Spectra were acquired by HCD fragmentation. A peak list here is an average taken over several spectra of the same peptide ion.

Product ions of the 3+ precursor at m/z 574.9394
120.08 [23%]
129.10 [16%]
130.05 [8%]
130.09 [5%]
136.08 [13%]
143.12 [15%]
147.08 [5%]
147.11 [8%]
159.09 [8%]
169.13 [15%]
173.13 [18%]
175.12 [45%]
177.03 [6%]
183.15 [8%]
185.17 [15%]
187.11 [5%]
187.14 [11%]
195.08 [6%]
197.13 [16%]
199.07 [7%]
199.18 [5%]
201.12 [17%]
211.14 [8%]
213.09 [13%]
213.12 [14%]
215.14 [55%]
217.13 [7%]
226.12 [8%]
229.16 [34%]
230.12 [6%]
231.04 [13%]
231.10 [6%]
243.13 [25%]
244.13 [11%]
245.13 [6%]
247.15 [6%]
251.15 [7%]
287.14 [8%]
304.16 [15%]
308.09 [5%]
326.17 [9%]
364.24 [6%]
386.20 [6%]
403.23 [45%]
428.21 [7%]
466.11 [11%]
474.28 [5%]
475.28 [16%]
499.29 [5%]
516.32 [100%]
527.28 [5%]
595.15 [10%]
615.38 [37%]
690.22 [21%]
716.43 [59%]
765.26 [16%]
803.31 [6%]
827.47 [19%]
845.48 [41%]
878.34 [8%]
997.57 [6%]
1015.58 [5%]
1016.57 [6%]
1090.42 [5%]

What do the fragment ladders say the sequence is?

The precursor at m/z 574.9394 with charge 3+ has a neutral mass of 1721.796 Da.

y-ion series, C-terminus onward, starting at 19.018 (water plus a proton):
y1 175.12: +156.10 = R
y2 304.16: +129.04 = E
y3 403.23: +99.07 = V
y4 516.32: +113.09 = L/I
y5 615.38: +99.06 = V
y6 716.43: +101.05 = T
y7 845.48: +129.05 = E
y9 1015.58: +170.10 = a gap that fits A + V, or G + L/I (order open)
How far from the last y ion to MH+? 707.22 = residues not identified by this step

The b series is read from the N-terminus and starts from a proton (1.007):
b ion 595.15: +594.14 = residues not identified by this step
b ion 765.26: +170.11 = a gap that fits A + V, or G + L/I (order open)
b ion 878.34: +113.08 = L/I

b 595.15 plus y 1015.58 differs from the neutral mass plus two protons by 113.08 = L/I
b 765.26 plus y 1015.58 differs from the neutral mass plus two protons by 57.03 = G

Partial sequence: <gap 594.14>LGLETVLVER. I and L are not distinguished.

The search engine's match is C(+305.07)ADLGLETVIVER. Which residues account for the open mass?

C(+305.07)AD accounts for the 594.14 gap (calc. 594.141).
Calculated mass 1721.796 Da; observed 1721.796 Da.

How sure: 0.99
Explained peaks:
y(4) 516.32
y(6) 716.43
internal LE-CO 215.14
y(1) 175.12
y(3) 403.23
y(7) 845.48
y(5) 615.38
internal LE 243.13
b(4)-H2O 690.22
y(7)-H2O 827.47
internal TV-CO 173.13
internal TV 201.12
b(5) 765.26
y(2) 304.16
internal ET-H2O 213.09
b(3) 595.15
b(6) 878.34
y(2)-NH3 287.14
y(9)-H2O 997.57
y(9) 13C 1016.57
internal ET 231.10
y(3)-NH3 386.20
y(4)-NH3 499.29
b(8)-H2O 1090.42
y(9) 1015.58